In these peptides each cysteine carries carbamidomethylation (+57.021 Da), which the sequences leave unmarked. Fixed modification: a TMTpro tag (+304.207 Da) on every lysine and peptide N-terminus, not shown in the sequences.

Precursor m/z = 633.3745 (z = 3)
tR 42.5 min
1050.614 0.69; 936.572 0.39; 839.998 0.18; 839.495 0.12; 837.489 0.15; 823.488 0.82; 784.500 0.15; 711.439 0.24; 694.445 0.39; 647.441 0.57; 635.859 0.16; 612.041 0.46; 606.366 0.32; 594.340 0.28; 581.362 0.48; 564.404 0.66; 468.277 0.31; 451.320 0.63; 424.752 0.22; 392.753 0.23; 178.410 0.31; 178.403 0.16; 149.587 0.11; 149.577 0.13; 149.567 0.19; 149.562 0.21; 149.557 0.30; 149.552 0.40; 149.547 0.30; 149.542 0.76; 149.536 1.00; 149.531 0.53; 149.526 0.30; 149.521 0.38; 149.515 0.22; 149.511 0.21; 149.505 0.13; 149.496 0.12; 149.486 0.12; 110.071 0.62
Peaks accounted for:
y1	451.320
y2	564.404
y3	711.439
y4 2+	424.752
b1	468.277
b2	581.362
b3	694.445
b4	823.488
b5	936.572
b6	1050.614
b7 2+	594.340
y3-CH4SO	647.441
y4-CH4SO	784.500
y4-CH4SO 2+	392.753
precursor-CH4SO 3+	612.041
imm(H)	110.071
Possible identities:
1. YIIELNHM(+15.99)IK | confident, 99%
PTMs: oxidation on M8; Elemental formula: C75[13C]14H146N16[15N]4O22S; Theoretical neutral mass: 1897.0992 Da; Share of listed intensity explained: 51%; Cleavages seen: 9 of 9; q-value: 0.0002

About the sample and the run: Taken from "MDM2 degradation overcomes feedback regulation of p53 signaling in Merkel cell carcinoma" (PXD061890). Organism: Homo sapiens. Protease used: trypsin. The measurements used Orbitrap Fusion Lumos as the mass spectrometer and HCD for fragmentation.